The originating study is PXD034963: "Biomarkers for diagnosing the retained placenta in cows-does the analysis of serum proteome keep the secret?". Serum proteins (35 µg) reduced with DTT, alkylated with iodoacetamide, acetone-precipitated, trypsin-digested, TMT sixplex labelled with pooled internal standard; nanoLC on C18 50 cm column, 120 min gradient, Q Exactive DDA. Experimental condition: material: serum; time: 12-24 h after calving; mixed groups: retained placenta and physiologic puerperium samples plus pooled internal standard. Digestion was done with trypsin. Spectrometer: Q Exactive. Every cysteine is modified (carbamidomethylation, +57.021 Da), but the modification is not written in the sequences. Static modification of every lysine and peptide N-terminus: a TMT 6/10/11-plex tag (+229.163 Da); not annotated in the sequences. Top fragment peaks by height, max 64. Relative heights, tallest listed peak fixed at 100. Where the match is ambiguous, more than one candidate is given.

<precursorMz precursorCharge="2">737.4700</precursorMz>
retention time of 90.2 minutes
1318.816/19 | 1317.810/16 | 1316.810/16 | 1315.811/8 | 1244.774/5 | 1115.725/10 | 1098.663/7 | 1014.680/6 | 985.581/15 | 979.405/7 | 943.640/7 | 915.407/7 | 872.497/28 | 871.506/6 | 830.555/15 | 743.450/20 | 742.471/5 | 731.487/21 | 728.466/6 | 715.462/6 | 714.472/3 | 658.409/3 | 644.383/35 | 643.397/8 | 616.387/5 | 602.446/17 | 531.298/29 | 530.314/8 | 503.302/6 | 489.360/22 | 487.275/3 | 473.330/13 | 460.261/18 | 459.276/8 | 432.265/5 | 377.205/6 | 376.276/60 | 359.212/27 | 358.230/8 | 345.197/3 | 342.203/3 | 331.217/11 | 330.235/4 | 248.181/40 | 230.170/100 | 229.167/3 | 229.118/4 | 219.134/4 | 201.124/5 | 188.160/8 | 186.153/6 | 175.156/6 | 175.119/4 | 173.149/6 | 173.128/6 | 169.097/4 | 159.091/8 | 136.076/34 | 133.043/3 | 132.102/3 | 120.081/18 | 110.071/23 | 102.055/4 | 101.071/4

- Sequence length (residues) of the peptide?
  Residue count: 9.

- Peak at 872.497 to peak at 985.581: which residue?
  The separation is 113.084, consistent with leucine or isoleucine (L/I) at residue mass 113.084.

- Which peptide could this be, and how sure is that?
  Q(deam)TALVELLK
Confidence in the match: high, 99%

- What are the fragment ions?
    230.170 tag ion
  376.276 y1
  644.383 b4
  531.298 b3
  872.497 b6
  359.212 b1
  489.360 y2
  731.487 y4
  743.450 b5
  460.261 b2
  602.446 y3
  830.555 y5
  985.581 b7
  331.217 a1
  1115.725 y8
  1098.663 b8
  943.640 y6
  503.302 a3
  1014.680 y7
  728.466 parent-H2O++
  616.387 a4
  201.124 internal VE-CO
  432.265 a2
  229.118 internal VE
  102.055 E immonium
  342.203 internal LVE

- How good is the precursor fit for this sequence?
  From the calculated m/z, 737.4683, an error of +2.4 ppm follows.

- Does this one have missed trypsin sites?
  The peptide contains none.